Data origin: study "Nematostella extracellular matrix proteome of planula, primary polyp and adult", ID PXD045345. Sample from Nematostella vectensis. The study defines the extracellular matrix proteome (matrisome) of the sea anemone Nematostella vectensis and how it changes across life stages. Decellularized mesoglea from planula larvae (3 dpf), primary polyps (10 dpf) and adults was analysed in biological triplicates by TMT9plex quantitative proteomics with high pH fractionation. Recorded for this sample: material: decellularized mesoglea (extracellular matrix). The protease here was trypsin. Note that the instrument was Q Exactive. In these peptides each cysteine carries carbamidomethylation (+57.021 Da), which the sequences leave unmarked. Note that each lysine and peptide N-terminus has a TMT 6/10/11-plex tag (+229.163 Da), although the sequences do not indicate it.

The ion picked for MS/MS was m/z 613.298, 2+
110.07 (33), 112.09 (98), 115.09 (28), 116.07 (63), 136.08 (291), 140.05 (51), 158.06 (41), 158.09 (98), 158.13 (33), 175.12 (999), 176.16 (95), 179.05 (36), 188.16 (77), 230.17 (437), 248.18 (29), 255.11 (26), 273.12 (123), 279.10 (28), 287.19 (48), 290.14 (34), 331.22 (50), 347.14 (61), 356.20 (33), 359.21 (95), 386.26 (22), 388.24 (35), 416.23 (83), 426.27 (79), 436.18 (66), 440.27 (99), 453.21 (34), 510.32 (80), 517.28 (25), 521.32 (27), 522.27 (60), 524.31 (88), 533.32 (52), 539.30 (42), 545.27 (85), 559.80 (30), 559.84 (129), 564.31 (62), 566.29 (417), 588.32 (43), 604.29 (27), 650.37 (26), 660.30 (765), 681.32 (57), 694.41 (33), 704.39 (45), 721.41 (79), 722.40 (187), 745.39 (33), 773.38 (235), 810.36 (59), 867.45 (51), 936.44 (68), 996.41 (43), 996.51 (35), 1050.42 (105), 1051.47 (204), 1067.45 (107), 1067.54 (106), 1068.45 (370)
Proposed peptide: GEEDIYDR
Estimated probability: 0.99
Elemental formula: C49[13C]4H81N12[15N]O20
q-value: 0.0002
From protein: Calponin-homology (CH) domain-containing protein (NEMVEDRAFT_v1g136666, A7SXE6)
Order taken from the database: none
Matched peaks: 112.09: imm(R-17), 136.08: imm(Y), 158.09: y1-17, 175.12: y1, 230.17: tag ion, 273.12: y2-17, 279.10: int YD, 287.19: b1, 290.14: y2, 388.24: a2, 416.23: b2, 436.18: y3-17, 453.21: y3, 517.28: a3, 545.27: b3, 566.29: y4, 604.29: precursor-18^2+, 660.30: b4, 681.32: y5, 745.39: a5, 773.38: b5, 810.36: y6, 936.44: b6, 1051.47: b7